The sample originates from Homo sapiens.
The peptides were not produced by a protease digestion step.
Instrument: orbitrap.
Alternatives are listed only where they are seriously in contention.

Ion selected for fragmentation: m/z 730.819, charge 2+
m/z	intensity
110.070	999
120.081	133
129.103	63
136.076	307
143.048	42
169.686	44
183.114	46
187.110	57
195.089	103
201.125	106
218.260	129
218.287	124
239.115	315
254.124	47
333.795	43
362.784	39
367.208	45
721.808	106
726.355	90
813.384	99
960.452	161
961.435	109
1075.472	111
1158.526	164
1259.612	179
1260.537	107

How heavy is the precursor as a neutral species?
It is 1459.623 Da, since (m/z − 1.00728) × 2 gives that value.

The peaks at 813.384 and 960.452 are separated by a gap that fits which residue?
Spacing 147.068 -> phenylalanine (F), residue mass 147.068.

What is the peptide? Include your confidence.
1. HTM(+15.99)DFSPRSGYF | 90%

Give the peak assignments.
110.070 -> imm(H), 120.081 -> imm(F), 136.076 -> imm(Y), 239.115 -> b2, 721.808 -> p-18(2+), 726.355 -> y6, 813.384 -> y7, 960.452 -> y8, 1075.472 -> b9, 1158.526 -> y10-64